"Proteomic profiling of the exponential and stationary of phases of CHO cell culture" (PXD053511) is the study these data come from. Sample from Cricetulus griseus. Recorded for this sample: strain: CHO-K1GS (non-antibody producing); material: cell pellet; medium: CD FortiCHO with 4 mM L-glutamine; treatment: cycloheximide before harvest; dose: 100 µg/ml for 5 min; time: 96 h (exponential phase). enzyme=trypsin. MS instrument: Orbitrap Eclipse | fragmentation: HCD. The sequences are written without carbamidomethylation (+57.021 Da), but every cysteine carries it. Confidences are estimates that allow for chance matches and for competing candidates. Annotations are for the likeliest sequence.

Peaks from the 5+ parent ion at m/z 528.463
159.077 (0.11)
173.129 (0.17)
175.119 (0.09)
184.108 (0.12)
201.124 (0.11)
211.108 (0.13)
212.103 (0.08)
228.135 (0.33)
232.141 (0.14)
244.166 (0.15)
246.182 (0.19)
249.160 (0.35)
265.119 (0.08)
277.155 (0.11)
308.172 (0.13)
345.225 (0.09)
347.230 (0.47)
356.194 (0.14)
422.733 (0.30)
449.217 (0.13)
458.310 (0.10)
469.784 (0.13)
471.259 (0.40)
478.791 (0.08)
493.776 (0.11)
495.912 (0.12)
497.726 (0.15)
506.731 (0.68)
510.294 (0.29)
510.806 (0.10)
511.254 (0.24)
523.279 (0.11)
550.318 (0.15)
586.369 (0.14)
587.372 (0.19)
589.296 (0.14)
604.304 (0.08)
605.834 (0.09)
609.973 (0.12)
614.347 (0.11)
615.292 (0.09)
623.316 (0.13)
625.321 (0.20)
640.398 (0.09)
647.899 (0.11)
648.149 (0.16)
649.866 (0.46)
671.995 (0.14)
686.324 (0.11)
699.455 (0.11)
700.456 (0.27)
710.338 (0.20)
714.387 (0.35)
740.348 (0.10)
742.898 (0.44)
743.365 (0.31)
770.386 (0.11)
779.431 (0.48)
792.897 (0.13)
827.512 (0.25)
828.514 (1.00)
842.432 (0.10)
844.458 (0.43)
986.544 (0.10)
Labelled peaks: 246.182: y(2), 347.230: y(3), 510.294: y(4), 625.321: y(5), 740.348: y(6), 308.172: b(3), 623.316: b(6), 770.386: b(7), 743.365: b(13) 2+, 495.912: b(13) 3+, 792.897: b(14) 2+, 842.432: b(15) 2+, 609.973: b(17) 3+, 671.995: b(19) 3+, 710.338: b(20) 3+
Candidate sequences:
1. AVHTVDFTADKYHVVSGADDYTVK	99%
Modified residues: none | Calculated mass: 2637.2711 Da | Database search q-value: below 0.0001 | Precursor neutral mass: 2637.279 Da | Residues whose order the peaks leave open: A1-H3, T4-D6, T8-H13, S16-G17, V23-K24
Apparently also in the isolation window: VQQIQLLGR, charge 2, m/z 527.82; its peaks: 175.119: y(1), 228.135: b(2), 232.141: y(2), 345.225: y(3), 356.194: b(3), 458.310: y(4), 586.369: y(5), 699.455: y(6), 827.512: y(7)